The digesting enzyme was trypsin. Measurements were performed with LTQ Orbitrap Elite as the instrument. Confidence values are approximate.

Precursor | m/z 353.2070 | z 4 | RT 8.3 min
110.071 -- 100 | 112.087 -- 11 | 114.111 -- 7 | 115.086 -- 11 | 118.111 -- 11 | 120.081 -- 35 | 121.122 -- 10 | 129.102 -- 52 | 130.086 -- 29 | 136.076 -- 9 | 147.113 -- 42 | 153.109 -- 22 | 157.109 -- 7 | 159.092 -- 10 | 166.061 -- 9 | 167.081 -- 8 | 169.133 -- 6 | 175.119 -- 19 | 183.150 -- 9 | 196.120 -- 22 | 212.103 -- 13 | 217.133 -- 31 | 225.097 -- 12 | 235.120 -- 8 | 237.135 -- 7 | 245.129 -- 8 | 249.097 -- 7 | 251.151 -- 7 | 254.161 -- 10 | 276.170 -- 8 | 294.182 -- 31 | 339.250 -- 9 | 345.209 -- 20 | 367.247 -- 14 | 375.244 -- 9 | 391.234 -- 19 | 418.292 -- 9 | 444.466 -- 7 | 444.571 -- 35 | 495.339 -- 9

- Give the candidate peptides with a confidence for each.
  RPIKPNAGNAPFK
Assignment confidence: 99%
Runners-up: nothing close

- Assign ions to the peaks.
  immonium R-17 at 112.09 | immonium F at 120.08 | y1-18 at 129.10 | y1-17 at 130.09 | y1 at 147.11 | b3-18^2 at 175.12 | y3^2 at 196.12 | b2-17 at 237.14 | b2 at 254.16 | y2-18 at 276.17 | y2 at 294.18 | a3 at 339.25 | b6-17^2 at 345.21 | b3 at 367.25 | y3 at 391.23 | b4 at 495.34

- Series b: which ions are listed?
  b2, b3 and b4.

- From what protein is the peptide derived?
  Calponin (CLF_102832, H2KPZ5, Clonorchis sinensis), residues 82 to 94.